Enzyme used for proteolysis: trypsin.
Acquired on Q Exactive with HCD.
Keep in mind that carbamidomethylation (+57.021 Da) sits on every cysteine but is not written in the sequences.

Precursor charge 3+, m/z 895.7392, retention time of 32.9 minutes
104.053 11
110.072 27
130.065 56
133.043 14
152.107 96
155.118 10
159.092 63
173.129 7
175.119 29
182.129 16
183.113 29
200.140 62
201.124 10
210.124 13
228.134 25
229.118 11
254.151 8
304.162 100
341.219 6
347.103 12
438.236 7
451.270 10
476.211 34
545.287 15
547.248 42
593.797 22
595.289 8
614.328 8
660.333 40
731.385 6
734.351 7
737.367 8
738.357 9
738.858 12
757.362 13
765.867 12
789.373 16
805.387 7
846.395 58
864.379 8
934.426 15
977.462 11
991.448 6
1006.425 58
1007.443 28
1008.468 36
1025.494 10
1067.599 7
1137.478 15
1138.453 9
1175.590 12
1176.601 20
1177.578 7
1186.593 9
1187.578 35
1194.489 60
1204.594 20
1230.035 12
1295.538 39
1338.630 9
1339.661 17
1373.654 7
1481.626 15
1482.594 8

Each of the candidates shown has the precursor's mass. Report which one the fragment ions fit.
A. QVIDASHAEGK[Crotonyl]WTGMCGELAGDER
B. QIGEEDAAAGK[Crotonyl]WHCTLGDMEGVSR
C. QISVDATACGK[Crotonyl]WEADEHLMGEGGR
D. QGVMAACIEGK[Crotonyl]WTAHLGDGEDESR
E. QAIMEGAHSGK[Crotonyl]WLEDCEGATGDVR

Select A (QVIDASHAEGK[Crotonyl]WTGMCGELAGDER).

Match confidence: 99%
Annotated peaks: {"imm M": 104.053, "imm H": 110.072, "imm C(cam)": 133.043, "imm W": 159.092, "y1+": 175.119, "a2+": 200.140, "b2-H2O+": 210.124, "b2+": 228.134, "int(ID)": 229.118, "int(GK[Crotonyl])": 254.151, "y2+": 304.162, "b3+": 341.219, "int(CGE)": 347.103, "b4-H2O+": 438.236, "y4+": 476.211, "y5+": 547.248, "b11-H2O++": 593.797, "y6+": 660.333, "b7-NH3+": 734.351, "b13-H2O++": 737.367, "b14-H2O++": 765.867, "y7+": 789.373, "b8-NH3+": 805.387, "y8+": 846.395, "b9-NH3+": 934.426, "b10-NH3+": 991.448, "y9+": 1006.425, "b10+": 1008.468, "y10+": 1137.478, "a11+": 1176.601, "b11-H2O+": 1186.593, "b11-NH3+": 1187.578, "y11+": 1194.489, "b11+": 1204.594, "y12+": 1295.538, "b12-NH3+": 1373.654, "y13+": 1481.626}
Another precursor seems to contribute: TVLHYMDVVSVPLCR [z=2] - b2+ 201.124, b4+ 451.270, y4+ 545.287, b5+ 614.328, y6+ 731.385, y10+ 1175.590